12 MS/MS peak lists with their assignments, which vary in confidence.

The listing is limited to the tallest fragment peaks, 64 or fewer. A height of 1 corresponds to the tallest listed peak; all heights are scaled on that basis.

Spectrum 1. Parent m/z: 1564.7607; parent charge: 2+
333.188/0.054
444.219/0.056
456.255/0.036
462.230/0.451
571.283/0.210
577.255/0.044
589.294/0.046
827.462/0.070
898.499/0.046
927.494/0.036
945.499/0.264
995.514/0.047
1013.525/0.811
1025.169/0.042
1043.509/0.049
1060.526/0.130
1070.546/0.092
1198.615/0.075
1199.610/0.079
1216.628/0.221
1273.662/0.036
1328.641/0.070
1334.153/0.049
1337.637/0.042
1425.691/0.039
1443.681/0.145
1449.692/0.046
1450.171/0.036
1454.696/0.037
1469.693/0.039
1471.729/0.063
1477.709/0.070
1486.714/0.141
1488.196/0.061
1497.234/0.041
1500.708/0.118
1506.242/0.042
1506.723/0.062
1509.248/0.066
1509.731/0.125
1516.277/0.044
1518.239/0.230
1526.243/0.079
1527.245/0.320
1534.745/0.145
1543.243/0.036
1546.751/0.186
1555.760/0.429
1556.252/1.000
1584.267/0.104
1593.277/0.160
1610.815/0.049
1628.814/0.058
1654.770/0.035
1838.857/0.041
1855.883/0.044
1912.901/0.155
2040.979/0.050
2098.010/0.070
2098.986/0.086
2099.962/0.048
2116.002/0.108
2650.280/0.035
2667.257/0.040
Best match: GELRDTILDWED[Carbamidomethyl]SLPDRDLALADEASR
Match confidence: 0.70
Fragment annotation:
- y_3, 333.19
- y_4-H2O, 444.22
- b_4, 456.26
- y_4, 462.23
- b_5, 571.28
- y_5, 577.26
- b_8, 898.50
- y_9-H2O, 927.49
- y_9, 945.50
- b_9-H2O, 995.51
- b_9, 1013.53
- y_10-NH3, 1043.51
- y_10, 1060.53
- y_11-H2O, 1198.62
- b_10, 1199.61
- y_11, 1216.63
- b_11, 1328.64
- b_23++, 1334.15
- b_25-NH3++, 1425.69
- y_25++, 1471.73
- b_26++, 1477.71
- b_12, 1500.71
- y_26-H2O++, 1527.25
- precursor-H2O++, 1555.76
- precursor-NH3++, 1556.25
- y_15-H2O, 1610.82
- y_15, 1628.81
- b_16, 1912.90
- y_18-H2O, 2098.01
- y_18-NH3, 2098.99
- y_18, 2116.00
- b_23-NH3, 2650.28
- b_23, 2667.26

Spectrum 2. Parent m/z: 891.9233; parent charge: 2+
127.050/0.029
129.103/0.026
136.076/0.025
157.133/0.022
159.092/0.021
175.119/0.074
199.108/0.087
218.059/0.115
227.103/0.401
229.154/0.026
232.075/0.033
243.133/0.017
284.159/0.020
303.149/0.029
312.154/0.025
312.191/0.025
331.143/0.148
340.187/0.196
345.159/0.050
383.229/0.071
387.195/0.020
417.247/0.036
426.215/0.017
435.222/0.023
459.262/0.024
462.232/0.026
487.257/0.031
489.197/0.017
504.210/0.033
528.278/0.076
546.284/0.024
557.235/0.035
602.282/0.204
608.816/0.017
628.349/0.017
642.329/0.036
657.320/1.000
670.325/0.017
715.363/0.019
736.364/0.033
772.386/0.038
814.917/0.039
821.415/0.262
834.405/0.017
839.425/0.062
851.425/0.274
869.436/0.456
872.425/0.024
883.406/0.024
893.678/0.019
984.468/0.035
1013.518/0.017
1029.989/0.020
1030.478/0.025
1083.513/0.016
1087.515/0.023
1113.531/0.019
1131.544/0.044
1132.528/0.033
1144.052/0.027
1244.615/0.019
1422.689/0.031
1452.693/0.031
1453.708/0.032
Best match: C[Carbamidomethyl]GLPE[Dehydrated]IFDPPEELER
Match confidence: 0.75
Competing matches: C[Carbamidomethyl]GLPEIFD[Dehydrated]PPEELER (confidence 0.05)
The peaks do not settle the modification site.
Fragment annotation under the best match:
- y_1, 175.12
- internal PE-CO, 199.11
- b_2, 218.06
- internal PE, 227.10
- internal EL, 243.13
- a_3, 303.15
- b_3, 331.14
- y_3, 417.25
- y_7-H2O++, 426.22
- y_7++, 435.22
- y_4-H2O, 528.28
- y_4, 546.28
- y_5-H2O, 657.32
- y_6, 772.39
- y_7-H2O, 851.43
- y_7, 869.44
- precursor-NH3++, 883.41
- y_8, 984.47
- y_9-H2O, 1113.53
- y_9, 1131.54
- y_10, 1244.62
- y_12, 1452.69
- y_12 isotope, 1453.71

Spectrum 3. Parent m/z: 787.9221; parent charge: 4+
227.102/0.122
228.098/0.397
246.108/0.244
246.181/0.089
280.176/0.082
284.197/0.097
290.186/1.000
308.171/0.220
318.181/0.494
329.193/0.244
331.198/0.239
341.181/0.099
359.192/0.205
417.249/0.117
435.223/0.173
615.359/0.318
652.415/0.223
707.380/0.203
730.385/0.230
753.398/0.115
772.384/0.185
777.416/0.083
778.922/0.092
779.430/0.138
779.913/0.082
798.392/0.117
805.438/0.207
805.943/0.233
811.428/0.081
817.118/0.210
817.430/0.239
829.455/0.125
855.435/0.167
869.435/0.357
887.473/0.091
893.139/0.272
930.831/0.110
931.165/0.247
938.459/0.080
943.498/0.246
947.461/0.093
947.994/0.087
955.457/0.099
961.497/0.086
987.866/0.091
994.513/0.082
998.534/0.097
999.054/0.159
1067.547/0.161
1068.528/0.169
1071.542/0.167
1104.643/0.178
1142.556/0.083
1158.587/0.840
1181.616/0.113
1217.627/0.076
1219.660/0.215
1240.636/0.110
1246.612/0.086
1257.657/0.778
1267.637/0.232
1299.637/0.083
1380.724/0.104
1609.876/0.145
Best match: STGLILDSGATHTTAIPVH[Carbamidomethyl]DGYVLQQGIVK
Match confidence: 0.40
Fragment annotation:
- b_3-H2O, 228.10
- b_3, 246.11
- y_2, 246.18
- internal GLI, 284.20
- a_4, 331.20
- b_4-H2O, 341.18
- b_4, 359.19
- y_12++, 707.38
- y_14++, 805.44
- y_14++ isotope, 805.94
- y_24+++, 855.44
- y_25+++, 893.14
- y_26+++, 930.83
- y_26+++ isotope, 931.17
- y_18++, 998.53
- y_10, 1104.64
- y_22++, 1181.62
- y_11, 1219.66
- y_14, 1609.88

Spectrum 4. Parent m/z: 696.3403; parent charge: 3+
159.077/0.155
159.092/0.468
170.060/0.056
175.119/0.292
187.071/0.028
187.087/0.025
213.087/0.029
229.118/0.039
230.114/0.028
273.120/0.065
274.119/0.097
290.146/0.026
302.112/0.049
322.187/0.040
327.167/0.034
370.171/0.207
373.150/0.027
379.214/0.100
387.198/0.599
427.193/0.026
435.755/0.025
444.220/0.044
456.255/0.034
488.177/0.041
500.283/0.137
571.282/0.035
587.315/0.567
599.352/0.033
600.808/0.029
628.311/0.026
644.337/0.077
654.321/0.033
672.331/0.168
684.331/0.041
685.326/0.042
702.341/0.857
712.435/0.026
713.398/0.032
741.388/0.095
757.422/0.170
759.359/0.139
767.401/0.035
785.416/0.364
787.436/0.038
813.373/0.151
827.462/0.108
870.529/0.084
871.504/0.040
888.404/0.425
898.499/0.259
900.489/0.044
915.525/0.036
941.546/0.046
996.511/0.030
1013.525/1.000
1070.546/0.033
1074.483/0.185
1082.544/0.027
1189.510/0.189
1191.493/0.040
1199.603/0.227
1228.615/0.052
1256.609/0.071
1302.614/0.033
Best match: GELRDTILDWE[Carbamidomethyl]DSLPDR
Match confidence: 0.75
Fragment annotation:
- a_2, 159.08
- W immonium, 159.09
- y_1, 175.12
- b_2, 187.07
- internal PD, 213.09
- internal LD, 229.12
- y_2-NH3, 273.12
- internal DW-CO, 274.12
- y_2, 290.15
- internal DW, 302.11
- y_3-NH3, 370.17
- internal WE[Carbamidomethyl], 373.15
- y_3, 387.20
- b_4, 456.26
- internal DWE[Carbamidomethyl], 488.18
- y_4, 500.28
- b_5, 571.28
- y_5, 587.32
- a_6, 644.34
- b_6-H2O, 654.32
- b_6, 672.33
- y_6-H2O, 684.33
- y_6, 702.34
- a_7, 757.42
- b_7-H2O, 767.40
- b_7, 785.42
- y_7, 888.40
- b_8, 898.50
- b_9, 1013.53
- y_8, 1074.48
- y_9, 1189.51
- b_10, 1199.60

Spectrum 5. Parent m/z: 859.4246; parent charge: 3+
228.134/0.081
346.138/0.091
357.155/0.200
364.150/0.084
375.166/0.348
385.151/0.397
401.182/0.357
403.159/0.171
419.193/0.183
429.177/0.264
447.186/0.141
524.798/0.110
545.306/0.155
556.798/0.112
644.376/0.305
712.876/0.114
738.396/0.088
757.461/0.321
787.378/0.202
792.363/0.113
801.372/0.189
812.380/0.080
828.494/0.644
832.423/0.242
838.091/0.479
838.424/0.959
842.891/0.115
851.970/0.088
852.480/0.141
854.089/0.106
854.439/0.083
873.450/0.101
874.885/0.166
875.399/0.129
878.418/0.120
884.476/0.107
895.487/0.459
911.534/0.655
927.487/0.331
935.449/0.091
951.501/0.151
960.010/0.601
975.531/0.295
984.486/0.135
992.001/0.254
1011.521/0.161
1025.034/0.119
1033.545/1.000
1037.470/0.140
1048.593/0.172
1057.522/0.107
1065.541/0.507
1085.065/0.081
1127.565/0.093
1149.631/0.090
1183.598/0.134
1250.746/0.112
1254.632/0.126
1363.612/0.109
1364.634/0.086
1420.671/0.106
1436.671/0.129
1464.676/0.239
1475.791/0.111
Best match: FDTT[Dehydrated]FESARPTQTHM[Oxidation]ALVQLER
Match confidence: 0.70
Competing matches: FD[Dehydrated]TTFESARPTQTHM[Oxidation]ALVQLER (confidence 0.15); FDT[Dehydrated]TFESARPTQTHM[Oxidation]ALVQLER (confidence 0.05)
The peaks do not settle the modification site.
Protein: NAD-dependent protein deacylase sirtuin-6 (SIRT6, Q8N6T7)
Fragment annotation under the best match:
- b_3-H2O, 346.14
- b_3, 364.15
- a_4, 419.19
- b_4-H2O, 429.18
- b_4, 447.19
- y_9-CH4SO++, 524.80
- y_4, 545.31
- y_9++, 556.80
- y_5, 644.38
- y_12-H2O++, 712.88
- y_6, 757.46
- b_14-H2O++, 792.36
- b_14++, 801.37
- y_7, 828.49
- precursor-CH4SO+++, 838.09
- precursor-CH4SO+++ isotope, 838.42
- b_15++, 874.89
- y_16-CH4SO++, 895.49
- y_8-CH4SO, 911.53
- y_16++, 927.49
- y_17-CH4SO++, 960.01
- y_8, 975.53
- y_17++, 992.00
- y_18-CH4SO++, 1033.55
- b_9, 1037.47
- y_9-CH4SO, 1048.59
- y_18++, 1065.54
- y_10-CH4SO, 1149.63
- b_13, 1464.68
- y_13-CH4SO, 1475.79

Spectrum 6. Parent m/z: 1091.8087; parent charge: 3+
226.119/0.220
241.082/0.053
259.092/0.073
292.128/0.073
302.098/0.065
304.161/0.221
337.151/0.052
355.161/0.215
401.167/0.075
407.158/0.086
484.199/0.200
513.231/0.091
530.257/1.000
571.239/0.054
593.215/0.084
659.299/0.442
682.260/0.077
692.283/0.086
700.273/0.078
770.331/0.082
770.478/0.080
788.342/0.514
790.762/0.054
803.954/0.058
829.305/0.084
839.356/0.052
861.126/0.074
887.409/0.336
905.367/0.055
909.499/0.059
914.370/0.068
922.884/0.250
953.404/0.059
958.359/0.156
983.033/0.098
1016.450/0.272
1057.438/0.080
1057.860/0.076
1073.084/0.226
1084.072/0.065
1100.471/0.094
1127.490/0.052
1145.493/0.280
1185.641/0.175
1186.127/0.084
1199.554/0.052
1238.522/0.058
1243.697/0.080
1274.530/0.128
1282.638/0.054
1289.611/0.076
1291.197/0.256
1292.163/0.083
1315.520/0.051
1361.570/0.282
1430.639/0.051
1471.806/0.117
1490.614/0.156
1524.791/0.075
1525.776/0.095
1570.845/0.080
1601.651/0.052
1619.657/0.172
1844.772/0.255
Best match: YQDE[Carbamidomethyl]VFGGFVTEPQEESEEEVEEPEER
Match confidence: 0.60
Competing matches: YQD[Carbamidomethyl]EVFGGFVTEPQEESEEEVEEPEER (confidence 0.10)
The peaks do not settle the modification site.
Fragment annotation under the best match:
- internal PQ, 226.12
- internal EE-H2O, 241.08
- internal EE, 259.09
- b_2, 292.13
- internal DE[Carbamidomethyl], 302.10
- y_2, 304.16
- internal EPQ-H2O, 337.15
- internal EPQ, 355.16
- internal DE[Carbamidomethyl]V, 401.17
- b_3, 407.16
- y_4-NH3, 513.23
- y_4, 530.26
- internal PQEES, 571.24
- b_4, 593.22
- y_5, 659.30
- b_5, 692.28
- internal PQEESE, 700.27
- y_6-H2O, 770.33
- y_6, 788.34
- b_6, 839.36
- y_7, 887.41
- y_15-NH3++, 914.37
- y_15++, 922.88
- b_8, 953.40
- y_8, 1016.45
- b_9, 1100.47
- y_9-H2O, 1127.49
- y_9, 1145.49
- b_10, 1199.55
- y_10, 1274.53
- y_11, 1361.57
- y_12, 1490.61
- y_13-H2O, 1601.65
- y_13, 1619.66
- y_15, 1844.77

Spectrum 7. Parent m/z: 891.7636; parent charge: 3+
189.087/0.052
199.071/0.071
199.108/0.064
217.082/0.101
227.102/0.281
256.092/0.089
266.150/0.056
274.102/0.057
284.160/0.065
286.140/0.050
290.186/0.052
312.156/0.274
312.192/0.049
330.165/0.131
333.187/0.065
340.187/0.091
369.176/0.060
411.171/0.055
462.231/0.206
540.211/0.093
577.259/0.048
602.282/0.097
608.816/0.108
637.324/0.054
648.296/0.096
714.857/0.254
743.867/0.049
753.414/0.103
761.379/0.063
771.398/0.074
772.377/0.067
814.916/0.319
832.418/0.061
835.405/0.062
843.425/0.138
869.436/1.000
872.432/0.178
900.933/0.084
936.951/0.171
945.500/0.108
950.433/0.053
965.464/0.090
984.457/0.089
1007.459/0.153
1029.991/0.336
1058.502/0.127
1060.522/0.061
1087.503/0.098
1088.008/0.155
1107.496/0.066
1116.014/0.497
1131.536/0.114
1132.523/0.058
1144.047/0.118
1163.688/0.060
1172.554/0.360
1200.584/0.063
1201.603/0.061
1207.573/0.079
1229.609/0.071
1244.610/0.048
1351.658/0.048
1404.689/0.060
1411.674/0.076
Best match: DTILD[Carbamidomethyl]WEDSLPDRDLALADEASR
Match confidence: 0.50
Competing matches: DTILDWE[Carbamidomethyl]DSLPDRDLALADEASR (confidence 0.15)
The peaks do not settle the modification site.
Fragment annotation under the best match:
- a_2, 189.09
- b_2-H2O, 199.07
- b_2, 217.08
- internal LD[Carbamidomethyl], 286.14
- b_3-H2O, 312.16
- b_3, 330.17
- y_3, 333.19
- y_4, 462.23
- y_5, 577.26
- y_11++, 608.82
- y_6, 648.30
- y_13++, 714.86
- y_7, 761.38
- y_14++, 771.40
- y_15++, 814.92
- y_8, 832.42
- y_16++, 872.43
- y_17++, 936.95
- y_9, 945.50
- y_18++, 1029.99
- y_10, 1060.52
- y_19-NH3++, 1107.50
- y_19++, 1116.01
- y_20++, 1172.55
- y_13-NH3, 1411.67

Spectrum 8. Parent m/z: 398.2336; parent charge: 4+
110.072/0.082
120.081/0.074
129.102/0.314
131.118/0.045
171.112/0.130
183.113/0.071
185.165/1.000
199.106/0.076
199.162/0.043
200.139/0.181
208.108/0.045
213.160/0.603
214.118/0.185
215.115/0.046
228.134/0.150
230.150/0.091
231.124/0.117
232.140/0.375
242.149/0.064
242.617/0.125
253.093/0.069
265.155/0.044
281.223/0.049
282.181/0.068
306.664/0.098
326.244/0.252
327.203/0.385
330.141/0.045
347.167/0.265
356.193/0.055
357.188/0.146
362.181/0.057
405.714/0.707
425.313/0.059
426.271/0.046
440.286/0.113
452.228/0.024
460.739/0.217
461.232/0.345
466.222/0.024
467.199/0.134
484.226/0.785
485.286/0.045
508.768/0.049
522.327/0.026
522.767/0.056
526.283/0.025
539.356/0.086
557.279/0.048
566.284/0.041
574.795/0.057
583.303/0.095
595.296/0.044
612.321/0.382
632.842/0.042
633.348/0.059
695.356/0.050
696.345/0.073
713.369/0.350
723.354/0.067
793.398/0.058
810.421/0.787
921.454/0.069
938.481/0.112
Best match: unidentified

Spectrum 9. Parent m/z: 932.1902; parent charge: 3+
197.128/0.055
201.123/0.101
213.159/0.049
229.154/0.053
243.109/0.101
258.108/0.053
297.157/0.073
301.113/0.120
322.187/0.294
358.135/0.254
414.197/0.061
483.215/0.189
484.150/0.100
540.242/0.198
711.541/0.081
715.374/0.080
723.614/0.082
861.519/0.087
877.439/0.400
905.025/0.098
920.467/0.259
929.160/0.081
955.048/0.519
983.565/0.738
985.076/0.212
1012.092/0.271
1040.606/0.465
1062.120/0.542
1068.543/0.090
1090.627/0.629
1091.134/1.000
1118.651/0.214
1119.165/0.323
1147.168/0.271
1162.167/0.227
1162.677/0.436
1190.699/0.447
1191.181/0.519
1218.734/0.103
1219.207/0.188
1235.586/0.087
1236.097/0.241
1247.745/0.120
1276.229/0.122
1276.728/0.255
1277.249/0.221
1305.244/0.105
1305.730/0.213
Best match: NADLSITLGTSLQIRPSGNLPLATK[Carboxymethyl]R
Match confidence: 0.30
Fragment annotation:
- b_3, 301.11
- b_4, 414.20
- b_5-H2O, 483.22
- b_7, 715.37
- y_15++, 861.52
- y_16++, 905.03
- y_19++, 1040.61
- y_20++, 1091.13
- y_22++, 1191.18
- y_23++, 1247.75
- y_24++, 1305.24

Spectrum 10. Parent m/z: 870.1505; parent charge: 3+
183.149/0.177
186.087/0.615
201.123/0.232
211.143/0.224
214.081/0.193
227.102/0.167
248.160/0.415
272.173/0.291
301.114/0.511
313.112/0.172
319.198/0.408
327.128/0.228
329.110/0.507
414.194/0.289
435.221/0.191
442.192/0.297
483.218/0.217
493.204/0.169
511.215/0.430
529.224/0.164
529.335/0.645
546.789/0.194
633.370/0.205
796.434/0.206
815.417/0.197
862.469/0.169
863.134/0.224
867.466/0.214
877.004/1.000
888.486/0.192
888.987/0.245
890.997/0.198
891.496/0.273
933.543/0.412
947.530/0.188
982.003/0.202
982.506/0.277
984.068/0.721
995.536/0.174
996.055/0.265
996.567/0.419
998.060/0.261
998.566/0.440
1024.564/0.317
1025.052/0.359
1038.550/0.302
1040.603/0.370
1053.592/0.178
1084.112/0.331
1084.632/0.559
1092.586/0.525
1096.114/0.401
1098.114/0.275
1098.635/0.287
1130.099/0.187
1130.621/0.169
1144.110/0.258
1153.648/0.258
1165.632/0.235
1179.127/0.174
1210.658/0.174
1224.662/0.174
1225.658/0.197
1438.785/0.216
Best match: [Formyl]-NADLSITLGTSLQIRPSGNLPLATK
Match confidence: 0.20
Competing matches: NADLS[Formyl]ITLGTSLQIRPSGNLPLATK (confidence 0.15)
The peaks do not settle the modification site.
Fragment annotation under the best match:
- a_2, 186.09
- b_2, 214.08
- y_2, 248.16
- a_3, 301.11
- y_3, 319.20
- b_3, 329.11
- b_4, 442.19
- b_5-H2O, 511.22
- b_5, 529.22
- y_5, 529.34
- y_17++, 877.00
- y_18++, 933.54
- y_19++, 984.07
- y_20++, 1040.60
- y_21++, 1084.11

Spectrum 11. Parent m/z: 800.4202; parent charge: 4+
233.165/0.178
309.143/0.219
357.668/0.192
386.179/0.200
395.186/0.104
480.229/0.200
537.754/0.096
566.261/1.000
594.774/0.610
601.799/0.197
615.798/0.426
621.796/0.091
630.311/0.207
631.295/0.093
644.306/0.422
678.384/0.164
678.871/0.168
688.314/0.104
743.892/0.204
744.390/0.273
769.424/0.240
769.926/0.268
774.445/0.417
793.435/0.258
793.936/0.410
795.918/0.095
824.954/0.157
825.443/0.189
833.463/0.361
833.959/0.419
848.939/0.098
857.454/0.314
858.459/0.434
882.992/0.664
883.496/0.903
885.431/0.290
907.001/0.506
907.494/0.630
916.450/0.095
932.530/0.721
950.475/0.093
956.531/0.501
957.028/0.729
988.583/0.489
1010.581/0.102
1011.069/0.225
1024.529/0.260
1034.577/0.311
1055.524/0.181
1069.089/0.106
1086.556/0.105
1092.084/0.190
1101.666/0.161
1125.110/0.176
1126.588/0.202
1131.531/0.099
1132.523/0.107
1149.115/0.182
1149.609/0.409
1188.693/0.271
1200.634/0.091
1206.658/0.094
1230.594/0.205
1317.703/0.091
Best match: H[Carbamidomethyl]VDAHATLNDGVVVQVMGLLSNNNQALRR
Match confidence: 0.35
Competing matches: HVDAH[Carbamidomethyl]ATLNDGVVVQVMGLLSNNNQALRR (confidence 0.20); HVD[Carbamidomethyl]AHATLNDGVVVQVMGLLSNNNQALRR (confidence 0.15)
The peaks do not settle the modification site.
Fragment annotation under the best match:
- b_5++, 309.14
- b_7-H2O++, 386.18
- b_7++, 395.19
- b_4, 480.23
- b_10++, 566.26
- b_11++, 594.77
- b_12++, 644.31
- y_12++, 678.38
- b_6, 688.31
- y_13++, 743.89
- y_13++ isotope, 744.39
- y_14++, 793.44
- y_14++ isotope, 793.94
- precursor-H2O++++, 795.92
- y_15-NH3++, 848.94
- y_15++, 857.45
- y_16++, 907.00
- y_16++ isotope, 907.49
- y_17++, 956.53
- y_17++ isotope, 957.03
- y_19++, 1034.58
- y_9-NH3, 1055.52
- y_20++, 1092.08
- b_10, 1131.53
- y_21++, 1149.12
- y_21++ isotope, 1149.61

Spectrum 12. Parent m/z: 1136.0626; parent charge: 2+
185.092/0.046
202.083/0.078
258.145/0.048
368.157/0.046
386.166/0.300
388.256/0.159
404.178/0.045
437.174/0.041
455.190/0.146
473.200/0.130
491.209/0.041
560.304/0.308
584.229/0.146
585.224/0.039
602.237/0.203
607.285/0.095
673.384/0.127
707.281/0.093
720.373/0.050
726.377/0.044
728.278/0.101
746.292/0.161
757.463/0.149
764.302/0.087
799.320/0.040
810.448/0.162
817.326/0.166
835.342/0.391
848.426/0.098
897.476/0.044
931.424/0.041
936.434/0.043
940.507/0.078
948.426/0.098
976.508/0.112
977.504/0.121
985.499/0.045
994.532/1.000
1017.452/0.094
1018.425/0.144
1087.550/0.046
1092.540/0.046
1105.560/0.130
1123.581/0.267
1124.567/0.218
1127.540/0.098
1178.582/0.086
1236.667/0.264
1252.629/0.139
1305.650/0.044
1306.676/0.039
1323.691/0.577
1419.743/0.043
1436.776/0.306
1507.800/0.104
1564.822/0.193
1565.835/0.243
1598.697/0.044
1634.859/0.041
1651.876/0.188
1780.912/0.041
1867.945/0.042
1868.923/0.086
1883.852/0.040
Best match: [Carbamidomethyl]-SGTTSESGALSLEPSHIGDLQK
Match confidence: 0.70
Fragment annotation:
- internal PS, 185.09
- b_2, 202.08
- y_2-NH3, 258.15
- b_4-H2O, 386.17
- y_3, 388.26
- b_4, 404.18
- b_5-H2O, 473.20
- b_5, 491.21
- y_5, 560.30
- b_6-H2O, 602.24
- internal PSHIGD, 607.29
- y_6, 673.38
- b_7, 707.28
- b_8-H2O, 746.29
- b_8, 764.30
- y_7, 810.45
- b_9-H2O, 817.33
- b_9, 835.34
- y_8, 897.48
- b_10, 948.43
- y_9-H2O, 976.51
- y_9-NH3, 977.50
- y_9, 994.53
- b_11-H2O, 1017.45
- y_10-H2O, 1105.56
- y_10, 1123.58
- precursor-NH3++, 1127.54
- y_11, 1236.67
- y_12-NH3, 1306.68
- y_12, 1323.69
- y_13-NH3, 1419.74
- y_13, 1436.78
- y_14, 1507.80
- y_15, 1564.82
- y_15 isotope, 1565.84
- y_16-NH3, 1634.86
- y_16, 1651.88
- y_17, 1780.91
- y_18, 1867.95
- b_19, 1883.85

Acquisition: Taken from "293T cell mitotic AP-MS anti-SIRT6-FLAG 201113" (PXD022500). The biological material was derived from Homo sapiens. The study asks how SIRT6 and the anaphase-promoting complex (APC/C) regulate each other during mitosis. HEK293T cells stably expressing FLAG-tagged SIRT6 or an empty vector were arrested in mitosis with paclitaxel, and anti-FLAG immunoprecipitates were analysed by affinity purification mass spectrometry to find SIRT6 interaction partners. Recorded for this sample: strain: HEK293T; material: cells; treatment: paclitaxel (mitotic arrest); time: mitosis; medium: DMEM with 10% fetal bovine serum; extract: anti-FLAG immunoprecipitation, in-gel digest. The sample was digested using trypsin. Fragmentation by HCD; spectra measured on Q Exactive HF.